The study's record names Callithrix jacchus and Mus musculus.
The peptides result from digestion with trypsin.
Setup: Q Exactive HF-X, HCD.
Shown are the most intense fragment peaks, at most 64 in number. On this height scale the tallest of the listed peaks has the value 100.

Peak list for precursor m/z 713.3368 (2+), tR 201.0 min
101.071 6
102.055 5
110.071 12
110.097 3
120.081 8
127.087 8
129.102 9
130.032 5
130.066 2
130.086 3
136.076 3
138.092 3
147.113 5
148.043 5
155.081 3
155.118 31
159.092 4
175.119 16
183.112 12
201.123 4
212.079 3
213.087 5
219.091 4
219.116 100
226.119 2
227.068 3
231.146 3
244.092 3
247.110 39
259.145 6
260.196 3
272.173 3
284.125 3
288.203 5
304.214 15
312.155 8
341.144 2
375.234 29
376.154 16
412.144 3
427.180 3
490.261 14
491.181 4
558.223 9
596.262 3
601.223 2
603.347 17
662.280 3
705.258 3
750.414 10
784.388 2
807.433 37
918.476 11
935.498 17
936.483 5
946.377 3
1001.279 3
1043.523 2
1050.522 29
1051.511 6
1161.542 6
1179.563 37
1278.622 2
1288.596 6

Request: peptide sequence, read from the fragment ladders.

The precursor m/z of 713.3368 at charge 2+ translates to a neutral mass of 1424.659 Da.

Reading the y ions from the C-terminus, with water plus a proton (19.018) as the start:
y1 175.119: +156.101 = R
y2 288.203: +113.084 = L/I
y3 375.234: +87.031 = S
y4 490.261: +115.027 = D
y5 603.347: +113.086 = L/I
y6 750.414: +147.067 = F
y7 807.433: +57.019 = G
y8 935.498: +128.065 = Q
y9 1050.522: +115.024 = D
y10 1179.563: +129.041 = E
y11 1278.622: +99.059 = V
Final y -> MH+: 147.04 = M(+15.99)

b ions, from the N-terminus, starting at a proton (1.007):
b2 247.110: +246.103 = a mass that would fit M(+15.99) + V
b3 376.154: +129.044 = E
b4 491.181: +115.027 = D

Peptide matched to the spectrum: M[+15.9949]VEDQGFLDSLR, computed mass 1424.661 Da. Caveat: nothing in these steps tells L from I.

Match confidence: 0.99
Ion assignments: 219.116 -> a(2), 247.110 -> b(2), 1179.563 -> y(10), 807.433 -> y(7), 1050.522 -> y(9), 375.234 -> y(3), 935.498 -> y(8), 603.347 -> y(5), 175.119 -> y(1), 376.154 -> b(3), 490.261 -> y(4), 183.112 -> b(2)-CH4SO, 918.476 -> y(8)-NH3, 750.414 -> y(6), 120.081 -> imm. F, 312.155 -> b(3)-CH4SO, 1161.542 -> y(10)-H2O, 101.071 -> imm. Q, 288.203 -> y(2), 102.055 -> imm. E, 491.181 -> b(4), 201.123 -> SL internal, 244.092 -> DQ internal, 427.180 -> b(4)-CH4SO, 1278.622 -> y(11), 601.223 -> b(5)-H2O